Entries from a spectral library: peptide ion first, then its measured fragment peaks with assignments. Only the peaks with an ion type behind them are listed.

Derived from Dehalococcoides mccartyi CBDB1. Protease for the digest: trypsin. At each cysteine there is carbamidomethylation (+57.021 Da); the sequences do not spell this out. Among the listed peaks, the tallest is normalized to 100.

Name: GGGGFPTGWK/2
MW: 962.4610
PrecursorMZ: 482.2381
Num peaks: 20
120.08 15 immonium F
129.10 6 y1-H2O
147.11 6 y1
172.07 3 b3
201.10 7 a4
229.09 8 b4
294.66 10 y5++
333.19 3 y2
348.17 29 a5
368.20 4 y6++
376.16 8 b5
390.21 8 y3
442.21 4 int(PTGW)
473.24 4 precursor-H2O++
491.26 9 y4
570.30 7 y5-H2O
588.32 100 y5
735.38 14 y6
792.40 14 y7
849.43 16 y8
Est. probability: 99%

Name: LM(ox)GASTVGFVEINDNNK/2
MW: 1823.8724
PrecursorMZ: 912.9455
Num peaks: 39
205.06 4 int(M(ox)G)
261.13 12 b2
261.16 7 y2
276.10 5 int(M(ox)GA)
318.15 14 b3
361.19 9 a4
375.20 12 y3
389.19 19 b4
412.22 3 b5-CH4SO
458.21 4 b5-H2O
476.22 3 b5
490.22 3 y4
513.27 3 b6-CH4SO
559.25 4 b6-H2O
587.24 3 y5-NH3
604.27 17 y5
612.34 6 b7-CH4SO
658.32 11 b7-H2O
676.33 15 b7
717.35 12 y6
829.38 3 y7-NH3
846.40 30 y7
856.39 4 y16++
862.41 3 b9-H2O
880.95 8 precursor-CH4SO++
945.46 21 y8
961.48 4 b10-H2O
979.49 4 b10
1092.53 21 y9
1108.53 4 b11
1131.54 3 y10-H2O
1132.54 4 y10-NH3
1149.55 100 y10
1221.62 2 b12
1231.61 3 y11-NH3
1248.62 28 y11
1349.68 17 y12
1419.69 3 y13-NH3
1436.70 30 y13
Est. probability: 99%

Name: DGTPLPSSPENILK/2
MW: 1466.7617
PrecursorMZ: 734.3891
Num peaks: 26
147.11 1 y1
183.15 15 int(PL-CO)
211.14 14 int(PL)
256.09 2 b3-H2O
260.20 2 y2
274.10 7 b3
353.15 5 b4-H2O
371.16 2 b4
391.72 1 y7-H2O++
456.24 2 a5
466.23 8 b5-H2O
483.77 1 y9-H2O++
484.24 7 b5
487.32 2 y4
492.77 36 y9++
549.31 4 y10++
597.84 15 y11++
639.36 6 y12-H2O++
648.36 2 y12++
713.42 7 y6
800.45 6 y7
887.49 5 y8
966.53 2 y9-H2O
984.54 100 y9
1097.62 6 y10
1194.67 18 y11
Est. probability: 99%